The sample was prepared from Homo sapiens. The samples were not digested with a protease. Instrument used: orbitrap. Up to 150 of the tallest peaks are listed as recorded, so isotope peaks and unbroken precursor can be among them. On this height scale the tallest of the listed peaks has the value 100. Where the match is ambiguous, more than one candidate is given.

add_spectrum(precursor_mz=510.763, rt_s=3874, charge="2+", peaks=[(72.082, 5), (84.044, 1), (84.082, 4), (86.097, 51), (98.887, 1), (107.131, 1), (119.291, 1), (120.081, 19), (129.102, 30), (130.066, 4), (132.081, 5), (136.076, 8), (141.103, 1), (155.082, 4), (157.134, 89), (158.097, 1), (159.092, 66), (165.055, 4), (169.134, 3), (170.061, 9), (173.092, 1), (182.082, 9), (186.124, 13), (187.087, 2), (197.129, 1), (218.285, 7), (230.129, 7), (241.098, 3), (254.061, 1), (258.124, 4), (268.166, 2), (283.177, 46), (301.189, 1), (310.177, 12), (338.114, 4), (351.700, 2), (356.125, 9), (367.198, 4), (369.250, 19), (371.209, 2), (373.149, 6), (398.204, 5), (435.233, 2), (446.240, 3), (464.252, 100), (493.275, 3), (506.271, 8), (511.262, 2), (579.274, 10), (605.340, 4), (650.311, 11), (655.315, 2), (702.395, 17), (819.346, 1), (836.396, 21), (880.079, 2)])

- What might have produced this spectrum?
  AIWADPGKY [99%]

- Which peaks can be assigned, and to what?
  182.082 y1
310.177 y2
367.198 y3
464.252 y4
579.274 y5
650.311 y6
836.396 y7
371.209 b3
446.240 y4-H2O
157.134 a2
155.082 int PG
186.124 int GK
230.129 int WA-CO
258.124 int WA
283.177 int PGK
373.149 int WAD
398.204 int DPGK
84.082 K-NH3 immonium
86.097 L/I immonium
136.076 Y immonium
159.092 W immonium